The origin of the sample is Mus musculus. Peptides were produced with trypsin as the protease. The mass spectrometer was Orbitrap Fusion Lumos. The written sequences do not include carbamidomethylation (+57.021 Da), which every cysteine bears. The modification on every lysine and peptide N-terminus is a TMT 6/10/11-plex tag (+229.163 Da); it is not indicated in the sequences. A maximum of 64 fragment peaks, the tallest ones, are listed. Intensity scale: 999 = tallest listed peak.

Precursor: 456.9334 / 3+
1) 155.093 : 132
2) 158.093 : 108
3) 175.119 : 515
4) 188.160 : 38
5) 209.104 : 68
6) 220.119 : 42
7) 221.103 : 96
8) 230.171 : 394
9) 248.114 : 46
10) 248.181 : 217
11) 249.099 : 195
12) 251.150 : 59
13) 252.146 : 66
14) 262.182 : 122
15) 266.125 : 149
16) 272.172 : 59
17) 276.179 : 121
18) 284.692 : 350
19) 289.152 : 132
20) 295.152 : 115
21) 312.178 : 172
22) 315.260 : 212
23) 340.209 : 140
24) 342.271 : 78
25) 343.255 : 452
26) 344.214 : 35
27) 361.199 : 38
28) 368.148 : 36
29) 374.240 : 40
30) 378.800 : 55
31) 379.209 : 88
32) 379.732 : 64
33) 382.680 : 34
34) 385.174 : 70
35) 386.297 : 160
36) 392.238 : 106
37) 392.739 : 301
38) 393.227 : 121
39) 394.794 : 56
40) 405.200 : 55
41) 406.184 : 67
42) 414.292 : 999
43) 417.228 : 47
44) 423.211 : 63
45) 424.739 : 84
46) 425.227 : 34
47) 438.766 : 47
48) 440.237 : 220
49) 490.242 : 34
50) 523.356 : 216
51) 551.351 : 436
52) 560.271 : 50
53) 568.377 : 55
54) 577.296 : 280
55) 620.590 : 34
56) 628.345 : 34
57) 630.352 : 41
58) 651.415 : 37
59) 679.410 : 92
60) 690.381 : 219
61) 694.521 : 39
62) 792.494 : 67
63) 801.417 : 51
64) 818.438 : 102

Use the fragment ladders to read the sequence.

Precursor m/z 456.9334 at 3+ works out to 1367.778 Da neutral mass.

Reading from the C-terminal end, the y series starts at water plus a proton (19.018):
y1 175.119: +156.101 = R
y2 312.178: +137.059 = H
y3 440.237: +128.059 = Q
y4 577.296: +137.059 = H
y5 690.381: +113.085 = L/I
y6 818.438: +128.057 = Q
MH+ minus the last y ion: 550.35 = residues not identified by this step

Reading the b ions from the N-terminus, with a proton (1.007) as the start:
b1 343.255: +342.248 = L/I with the terminal +229.16
b2 414.292: +71.037 = A
b3 551.351: +137.059 = H
b4 679.410: +128.059 = Q
b5 792.494: +113.084 = L/I

It matches IAHQLHQHR, which is 1367.774 Da by calculation. Caveat: nothing in these steps tells L from I.

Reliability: 0.99
Annotation: y1-NH3 158.093, y1 175.119, int. AH 209.104, whole tag 230.171, int. LH 251.150, int. HQ 266.125, b3²⁺ 276.179, y4²⁺ 289.152, y2-NH3 295.152, y2 312.178, a1 315.260, b4²⁺ 340.209, b1 343.255, int. HQL 379.209, a2 386.297, b2 414.292, y3-NH3 423.211, y3 440.237, a3 523.356, b3 551.351, y4-NH3 560.271, y4 577.296, a4 651.415, b4 679.410, y5 690.381, b5 792.494, y6-NH3 801.417, y6 818.438